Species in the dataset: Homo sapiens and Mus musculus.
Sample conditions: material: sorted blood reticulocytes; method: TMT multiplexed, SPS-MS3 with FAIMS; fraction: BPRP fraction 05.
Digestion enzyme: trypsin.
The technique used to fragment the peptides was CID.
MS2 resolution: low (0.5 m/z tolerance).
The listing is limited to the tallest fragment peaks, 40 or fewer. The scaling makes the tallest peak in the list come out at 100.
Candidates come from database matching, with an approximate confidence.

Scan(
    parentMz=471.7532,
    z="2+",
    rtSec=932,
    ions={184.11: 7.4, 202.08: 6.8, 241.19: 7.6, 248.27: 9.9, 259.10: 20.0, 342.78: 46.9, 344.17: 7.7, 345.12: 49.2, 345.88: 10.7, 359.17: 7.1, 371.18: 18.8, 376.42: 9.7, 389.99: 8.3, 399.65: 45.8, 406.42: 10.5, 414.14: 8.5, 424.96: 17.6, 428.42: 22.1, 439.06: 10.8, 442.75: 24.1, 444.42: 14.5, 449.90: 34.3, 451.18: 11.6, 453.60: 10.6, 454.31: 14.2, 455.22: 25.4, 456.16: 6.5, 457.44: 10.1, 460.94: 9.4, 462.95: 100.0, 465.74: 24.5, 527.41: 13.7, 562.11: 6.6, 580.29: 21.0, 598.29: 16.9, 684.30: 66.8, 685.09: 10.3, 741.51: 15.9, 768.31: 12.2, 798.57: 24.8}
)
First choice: SGGGPLEGLR, probability 0.99
Modified residues: none; Calculated monoisotopic mass: 941.4930 Da; Mass error: -1.3 ppm; Matched intensity: 62%; Bonds covered: 6 of 9; Protein: Protein mono-ADP-ribosyltransferase PARP10 (Parp10, Q8CIE4); Residues: 196-205; Organism: Mus musculus; Precursor neutral mass: 941.492 Da; Residues whose order the peaks leave open: P5-E7, G8-L9
Fragment annotation: 345.12 is y3+ | 684.30 is y6+ | 342.78 is y6++ | 741.51 is y7+ | 371.18 is y7++ | 798.57 is y8+ | 399.65 is y8++ | 428.42 is y9++ | 202.08 is b3+ | 259.10 is b4+ | 598.29 is b7+ | 768.31 is b9+ | 184.11 is b3-H2O+ | 241.19 is b4-H2O+ | 451.18 is b6-H2O+ | 580.29 is b7-H2O+ | 462.95 is p-H2O++